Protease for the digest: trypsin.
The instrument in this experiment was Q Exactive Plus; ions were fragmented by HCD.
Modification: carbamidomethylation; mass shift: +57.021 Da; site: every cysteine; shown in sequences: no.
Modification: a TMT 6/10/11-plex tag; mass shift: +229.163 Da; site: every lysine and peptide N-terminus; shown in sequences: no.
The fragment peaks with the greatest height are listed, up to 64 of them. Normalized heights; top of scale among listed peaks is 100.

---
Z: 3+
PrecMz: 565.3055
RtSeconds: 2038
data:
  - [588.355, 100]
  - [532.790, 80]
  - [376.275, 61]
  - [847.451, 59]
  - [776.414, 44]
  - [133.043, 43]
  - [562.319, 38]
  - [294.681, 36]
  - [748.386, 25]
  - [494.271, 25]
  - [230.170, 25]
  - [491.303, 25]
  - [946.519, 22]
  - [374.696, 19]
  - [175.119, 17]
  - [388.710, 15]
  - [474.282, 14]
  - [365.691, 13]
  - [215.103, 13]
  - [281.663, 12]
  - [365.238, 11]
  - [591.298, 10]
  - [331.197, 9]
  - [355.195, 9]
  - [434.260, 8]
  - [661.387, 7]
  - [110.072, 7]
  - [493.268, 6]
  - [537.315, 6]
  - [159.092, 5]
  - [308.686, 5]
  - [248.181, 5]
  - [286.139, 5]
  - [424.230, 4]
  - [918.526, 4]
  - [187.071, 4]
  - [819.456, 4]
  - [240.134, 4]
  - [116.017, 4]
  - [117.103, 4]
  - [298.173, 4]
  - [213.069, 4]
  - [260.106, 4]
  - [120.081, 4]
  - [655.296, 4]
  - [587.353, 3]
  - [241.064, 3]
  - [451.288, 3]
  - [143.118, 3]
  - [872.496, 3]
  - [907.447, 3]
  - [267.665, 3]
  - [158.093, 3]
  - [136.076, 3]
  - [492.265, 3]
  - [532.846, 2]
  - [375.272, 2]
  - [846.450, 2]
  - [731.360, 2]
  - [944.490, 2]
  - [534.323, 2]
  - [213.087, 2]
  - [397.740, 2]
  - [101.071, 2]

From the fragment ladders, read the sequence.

For precursor m/z 565.3055 and charge 3+: neutral mass 1692.895 Da.

Reading from the C-terminal end, the y series starts at water plus a proton (19.018):
y1 376.275: +357.257 = K(+229.16)
y2 491.303: +115.028 = D
y3 588.355: +97.052 = P
y4 748.386: +160.031 = C(+57.02)
MH+ minus the last y ion: 945.52 = a gap that this step does not resolve

b ladder from the N-terminus, baseline proton = 1.007:
b2 434.260: +433.253 = a gap that fits F + G, after taking off the terminal +229.16 (order open)
b3 562.319: +128.059 = Q
b4 661.387: +99.068 = V
b5 776.414: +115.027 = D
b6 847.451: +71.037 = A
b7 946.519: +99.068 = V

These steps get as far as (433.253 Da)QVDAVCPDK, leaving the gaps open.

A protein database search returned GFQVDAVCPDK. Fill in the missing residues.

The gap of 433.253 is (+229.16)-GF, calculated 433.253.
Whole peptide: calculated 1692.891 Da, measured 1692.895.

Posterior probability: 0.99
Peaks accounted for:
Imm-Q	101.071
Imm-F	120.081
Imm-C(cam)	133.043
int(DA)	187.071
int(PD)	213.087
int(VD)	215.103
cleaved tag	230.170
int(VC)	260.106
int(VDA)	286.139
y3^2	294.681
y4-18^2	365.691
y4^2	374.696
y1	376.275
y5^2	424.230
b2	434.260
y2	491.303
a3	534.323
b3	562.319
y3	588.355
b4	661.387
y4-17	731.360
y4	748.386
b5	776.414
a6	819.456
b6	847.451
a7	918.526
b7	946.519